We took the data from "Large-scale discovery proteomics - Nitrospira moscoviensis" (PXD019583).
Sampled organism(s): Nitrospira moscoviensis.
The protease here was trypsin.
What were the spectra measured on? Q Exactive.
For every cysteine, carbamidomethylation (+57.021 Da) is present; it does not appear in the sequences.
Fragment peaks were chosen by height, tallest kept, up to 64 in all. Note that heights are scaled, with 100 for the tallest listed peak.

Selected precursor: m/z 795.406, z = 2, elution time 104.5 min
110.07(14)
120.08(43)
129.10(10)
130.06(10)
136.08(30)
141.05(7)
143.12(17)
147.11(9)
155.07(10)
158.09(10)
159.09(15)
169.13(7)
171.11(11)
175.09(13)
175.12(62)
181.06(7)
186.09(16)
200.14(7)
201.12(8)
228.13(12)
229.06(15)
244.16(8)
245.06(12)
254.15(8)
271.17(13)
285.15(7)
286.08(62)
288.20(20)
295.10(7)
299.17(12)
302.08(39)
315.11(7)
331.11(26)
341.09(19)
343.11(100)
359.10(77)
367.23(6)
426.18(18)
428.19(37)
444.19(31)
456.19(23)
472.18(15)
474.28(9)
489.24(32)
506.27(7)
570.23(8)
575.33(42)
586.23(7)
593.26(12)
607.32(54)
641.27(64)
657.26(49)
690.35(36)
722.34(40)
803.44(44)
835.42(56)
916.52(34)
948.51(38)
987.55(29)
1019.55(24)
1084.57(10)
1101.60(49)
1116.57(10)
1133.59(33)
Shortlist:
#1 M(+15.99)NGGINALLDTWIR (firm)
Elemental formula: C69H112N20O21S
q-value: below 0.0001
Neutral mass: 1588.797 Da
Stretches of unproven order: M1-I5
Fragment ions:
158.09 y1-17
159.09 Imm-W
175.12 y1
228.13 internal GGI
245.06 b2-17
271.17 y2-17
285.15 internal GIN
288.20 y2
299.17 internal INA
302.08 b3-17
359.10 b4-17
472.18 b5-17
474.28 y3
575.33 y4
586.23 b6-17
657.26 b7-17
690.35 y5
803.44 y6
916.52 y7
987.55 y8
1084.57 y9-17
1101.60 y9